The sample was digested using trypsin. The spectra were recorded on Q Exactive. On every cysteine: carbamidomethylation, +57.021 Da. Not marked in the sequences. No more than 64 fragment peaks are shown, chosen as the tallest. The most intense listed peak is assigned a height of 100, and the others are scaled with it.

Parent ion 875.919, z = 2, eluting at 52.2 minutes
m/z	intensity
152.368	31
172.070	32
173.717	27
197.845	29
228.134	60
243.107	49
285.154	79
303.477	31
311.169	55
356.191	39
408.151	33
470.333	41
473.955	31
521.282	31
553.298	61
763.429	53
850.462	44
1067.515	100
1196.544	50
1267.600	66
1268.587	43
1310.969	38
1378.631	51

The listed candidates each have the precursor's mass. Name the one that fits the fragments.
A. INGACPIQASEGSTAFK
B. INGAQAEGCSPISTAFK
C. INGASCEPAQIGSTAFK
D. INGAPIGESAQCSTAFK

Choose B, INGAQAEGCSPISTAFK. How many b and y ions does each candidate match? 4 for A, 9 for B, 4 for C and 4 for D.

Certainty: near certain
Assigned peaks:
y_10	1067.515
b_3	285.154
y_12	1267.600
y_5	553.298
b_2	228.134
y_7	763.429
y_13-NH3	1378.631
y_11	1196.544
int(NGA)	243.107
y_8	850.462
b_4	356.191
int(NG)	172.070